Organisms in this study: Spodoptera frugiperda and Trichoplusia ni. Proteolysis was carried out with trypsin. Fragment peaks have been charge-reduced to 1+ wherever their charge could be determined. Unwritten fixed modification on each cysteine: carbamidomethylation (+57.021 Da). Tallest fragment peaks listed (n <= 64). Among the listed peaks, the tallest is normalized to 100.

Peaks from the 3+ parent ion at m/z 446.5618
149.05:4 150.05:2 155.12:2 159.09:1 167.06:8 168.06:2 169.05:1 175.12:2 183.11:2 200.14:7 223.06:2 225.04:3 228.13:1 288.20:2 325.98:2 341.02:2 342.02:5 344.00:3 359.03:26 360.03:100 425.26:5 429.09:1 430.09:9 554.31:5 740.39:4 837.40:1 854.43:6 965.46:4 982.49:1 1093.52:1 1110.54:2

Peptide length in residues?
11 residues long.

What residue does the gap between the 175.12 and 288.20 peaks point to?
Gap: 113.08 | Match: leucine or isoleucine (L/I) | Residue mass: 113.08

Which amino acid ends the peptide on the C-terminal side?
R, that is, arginine.

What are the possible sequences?
* NLGAQNWEHIR: 0.99

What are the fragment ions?
159.09 = imm. W | 175.12 = y1 | 200.14 = a2 | 228.13 = b2 | 288.20 = y2 | 425.26 = y3 | 554.31 = y4 | 740.39 = y5 | 837.40 = y6-17 | 854.43 = y6 | 965.46 = y7-17 | 982.49 = y7 | 1093.52 = y9-17 | 1110.54 = y9